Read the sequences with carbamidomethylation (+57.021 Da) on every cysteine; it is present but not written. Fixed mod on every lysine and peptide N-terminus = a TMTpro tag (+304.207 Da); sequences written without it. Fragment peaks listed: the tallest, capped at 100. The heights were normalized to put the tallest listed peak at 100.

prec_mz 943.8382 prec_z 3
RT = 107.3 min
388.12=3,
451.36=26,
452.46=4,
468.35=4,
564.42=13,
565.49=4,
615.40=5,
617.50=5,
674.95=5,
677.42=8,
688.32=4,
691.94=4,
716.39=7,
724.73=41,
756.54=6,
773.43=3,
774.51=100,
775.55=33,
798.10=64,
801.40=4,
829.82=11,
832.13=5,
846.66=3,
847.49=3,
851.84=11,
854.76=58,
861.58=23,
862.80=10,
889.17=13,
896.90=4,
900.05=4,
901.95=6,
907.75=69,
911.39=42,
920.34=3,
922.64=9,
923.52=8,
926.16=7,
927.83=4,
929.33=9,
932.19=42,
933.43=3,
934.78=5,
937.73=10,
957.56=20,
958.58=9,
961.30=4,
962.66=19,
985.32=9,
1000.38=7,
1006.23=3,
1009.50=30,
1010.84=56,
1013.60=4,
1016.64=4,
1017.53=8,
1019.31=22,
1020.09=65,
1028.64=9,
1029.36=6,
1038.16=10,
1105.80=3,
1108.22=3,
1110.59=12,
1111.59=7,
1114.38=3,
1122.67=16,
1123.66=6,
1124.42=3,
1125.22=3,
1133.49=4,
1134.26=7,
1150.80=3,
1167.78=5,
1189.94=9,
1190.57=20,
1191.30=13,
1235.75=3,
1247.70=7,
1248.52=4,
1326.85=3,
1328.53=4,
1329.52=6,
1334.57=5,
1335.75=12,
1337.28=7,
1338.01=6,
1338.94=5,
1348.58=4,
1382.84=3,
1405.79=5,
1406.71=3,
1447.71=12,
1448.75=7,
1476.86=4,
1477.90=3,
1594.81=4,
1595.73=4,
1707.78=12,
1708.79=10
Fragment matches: [(451.36, "y1"), (452.46, "y1 M+1"), (564.42, "y2"), (565.49, "y2 M+1"), (674.95, "b9++"), (677.42, "y3"), (691.94, "y9++"), (724.73, "b10++"), (756.54, "y4-H2O"), (774.51, "y4"), (775.55, "y4 M+1"), (798.10, "b11++"), (854.76, "b12++"), (861.58, "y5"), (962.66, "y6"), (985.32, "b14++"), (1009.50, "y15-H2O++"), (1028.64, "b15++"), (1122.67, "y7"), (1123.66, "y7 M+1"), (1190.57, "b18++"), (1235.75, "y8"), (1348.58, "b9"), (1382.84, "y9"), (1447.71, "b10"), (1448.75, "b10 M+1"), (1594.81, "b11"), (1595.73, "b11 M+1"), (1707.78, "b12"), (1708.79, "b12 M+1")]
Interpretation: EMNDLPDTQVFICTSPLLK - almost certain, 99%
PTMs: only the fixed ones | Precursor error: -0.8 ppm | Matched intensity: 45% | Backbone bonds with an ion: 10 of 18 | Measured neutral mass: 2828.493 Da | Residues whose order the peaks leave open: E1-Q9

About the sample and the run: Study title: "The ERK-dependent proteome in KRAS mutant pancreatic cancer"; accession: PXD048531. Source species: Homo sapiens. Recorded for this sample: material: cultured cells; health: pancreatic ductal adenocarcinoma (KRAS mutant); extract: total peptides (global proteome); multiplexed conditions: SCH772984 1 uM vs vehicle (DMSO), 1 h and 24 h; fraction: 8. Digestion enzyme: trypsin. Fragmentation was carried out by CID, with Orbitrap Fusion Lumos as the instrument. Fragments were measured at unit resolution, so match them within 0.5 m/z.